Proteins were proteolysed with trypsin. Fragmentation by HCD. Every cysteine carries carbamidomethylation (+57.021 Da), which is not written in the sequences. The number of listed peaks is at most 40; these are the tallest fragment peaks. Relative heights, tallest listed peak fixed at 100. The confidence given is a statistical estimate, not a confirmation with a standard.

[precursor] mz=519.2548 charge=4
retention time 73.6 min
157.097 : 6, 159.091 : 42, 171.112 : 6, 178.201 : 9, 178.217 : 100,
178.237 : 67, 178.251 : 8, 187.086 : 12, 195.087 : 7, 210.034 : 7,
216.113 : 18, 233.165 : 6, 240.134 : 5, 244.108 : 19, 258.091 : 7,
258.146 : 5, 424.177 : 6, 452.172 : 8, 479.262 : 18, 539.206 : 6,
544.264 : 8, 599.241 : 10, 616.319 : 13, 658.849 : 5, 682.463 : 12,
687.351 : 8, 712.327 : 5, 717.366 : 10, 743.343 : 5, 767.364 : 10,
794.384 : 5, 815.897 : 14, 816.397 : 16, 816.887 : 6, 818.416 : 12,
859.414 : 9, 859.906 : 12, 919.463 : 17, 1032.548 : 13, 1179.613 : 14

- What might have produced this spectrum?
  LGWSPCGHFLTTTHGFQK
Chance of being right: 0.99

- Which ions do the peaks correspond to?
  immonium W 159.091; b2 171.112; y4^2+ 240.134; y2-17 258.146; internal PCGH 452.172; y4 479.262; y14^3+ 544.264; internal PCGHF 599.241; y5 616.319; y11^2+ 658.849; y12^2+ 687.351; internal PCGHFL 712.327; y6 717.366; y13^2+ 767.364; y14^2+ 815.897; y14^2+ 13C 816.397; y7 818.416; y15^2+ 859.414; y8 919.463; y9 1032.548; y10 1179.613

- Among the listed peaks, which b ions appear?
  b2.